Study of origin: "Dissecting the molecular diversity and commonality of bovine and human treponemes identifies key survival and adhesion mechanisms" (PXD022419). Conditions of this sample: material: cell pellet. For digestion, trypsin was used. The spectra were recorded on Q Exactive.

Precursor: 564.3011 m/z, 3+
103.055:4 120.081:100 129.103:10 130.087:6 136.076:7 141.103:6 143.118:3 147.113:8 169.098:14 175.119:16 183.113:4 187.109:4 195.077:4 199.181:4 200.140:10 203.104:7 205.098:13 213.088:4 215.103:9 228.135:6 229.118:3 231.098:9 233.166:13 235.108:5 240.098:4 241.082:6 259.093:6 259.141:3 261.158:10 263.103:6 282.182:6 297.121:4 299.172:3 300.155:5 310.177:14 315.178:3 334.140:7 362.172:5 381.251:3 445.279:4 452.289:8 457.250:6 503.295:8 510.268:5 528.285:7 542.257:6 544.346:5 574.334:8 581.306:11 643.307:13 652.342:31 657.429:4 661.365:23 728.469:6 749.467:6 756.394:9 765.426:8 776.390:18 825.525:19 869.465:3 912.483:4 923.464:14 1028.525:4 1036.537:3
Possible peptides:
- NLEQGIIFDSAQTVR | high
Elemental formula: C73H119N21O25 | Calculated monoisotopic mass: 1689.8686 Da | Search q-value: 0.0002 | Residues whose order the peaks leave open: N1-L2, E3-G5, Q12-V14
Peak labels:
103.055 4 ?
120.081 100 imm(F)
129.103 10 ?
130.087 6 ?
136.076 7 ?
141.103 6 ?
143.118 3 ?
147.113 8 ?
169.098 14 ?
175.119 16 y(1)
183.113 4 ?
187.109 4 ?
195.077 4 ?
199.181 4 ?
200.140 10 a(2)
203.104 7 ?
205.098 13 ?
213.088 4 ?
215.103 9 ?
228.135 6 b(2)
229.118 3 ?
231.098 9 ?
233.166 13 ?
235.108 5 ?
240.098 4 ?
241.082 6 ?
259.093 6 ?
259.141 3 ?
261.158 10 ?
263.103 6 ?
282.182 6 ?
297.121 4 ?
299.172 3 internal QGI
300.155 5 ?
310.177 14 ?
315.178 3 ?
334.140 7 ?
362.172 5 ?
381.251 3 ?
445.279 4 ?
452.289 8 ?
457.250 6 ?
503.295 8 y(4)
510.268 5 y(9)-NH3++
528.285 7 ?
542.257 6 b(5)
544.346 5 ?
574.334 8 y(5)
581.306 11 ?
643.307 13 ?
652.342 31 ?
657.429 4 ?
661.365 23 y(6)
728.469 6 ?
749.467 6 ?
756.394 9 ?
765.426 8 ?
776.390 18 y(7)
825.525 19 ?
869.465 3 ?
912.483 4 ?
923.464 14 y(8)
1028.525 4 ?
1036.537 3 y(9)
Likely interfering peptide: FGVPAIVAINK (2+, m/z 564.84): 147.113 y(1) | 205.098 b(2) | 261.158 y(2) | 445.279 y(4) | 544.346 y(5) | 657.429 y(6) | 728.469 y(7) | 825.525 y(8)